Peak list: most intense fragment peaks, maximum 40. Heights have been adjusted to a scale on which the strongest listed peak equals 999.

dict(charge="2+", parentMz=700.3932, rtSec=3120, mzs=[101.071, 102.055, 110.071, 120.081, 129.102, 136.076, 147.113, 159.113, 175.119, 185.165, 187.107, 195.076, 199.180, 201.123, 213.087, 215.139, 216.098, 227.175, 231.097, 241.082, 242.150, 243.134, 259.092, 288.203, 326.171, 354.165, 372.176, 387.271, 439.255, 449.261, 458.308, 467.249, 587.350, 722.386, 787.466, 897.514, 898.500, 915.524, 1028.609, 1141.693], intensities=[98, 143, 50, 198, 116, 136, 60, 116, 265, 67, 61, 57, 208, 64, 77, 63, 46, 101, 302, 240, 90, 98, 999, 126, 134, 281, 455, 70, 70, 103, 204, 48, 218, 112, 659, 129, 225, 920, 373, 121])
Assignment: EELIQSLEAVLR
How sure: very high
Molecular formula: C61H106N16O21
Theoretical neutral mass: 1398.7718 Da
Precursor error: +0.0 ppm
Intensity explained: 84%
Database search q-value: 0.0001
Species: Coprothermobacter proteolyticus
Stretches of unproven order: S6-L7
Fragment annotation:
175.119 → y_1
288.203 → y_2
387.271 → y_3
458.308 → y_4
587.350 → y_5
787.466 → y_7
915.524 → y_8
1028.609 → y_9
1141.693 → y_10
259.092 → b_2
372.176 → b_3
897.514 → y_8-H2O
898.500 → y_8-NH3
449.261 → y_8-H2O++
241.082 → b_2-H2O
354.165 → b_3-H2O
467.249 → b_4-H2O
102.055 → a_1
231.097 → a_2
199.180 → internal-LI-CO
201.123 → internal-SL
215.139 → internal-EL-CO
216.098 → internal-QS
227.175 → internal-LI
242.150 → internal-IQ
243.134 → internal-EL
101.071 → imm(Q)

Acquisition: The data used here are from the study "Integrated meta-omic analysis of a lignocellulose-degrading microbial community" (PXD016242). Digestion of the proteins employed trypsin. The instrument was Q Exactive, and the fragmentation method was HCD.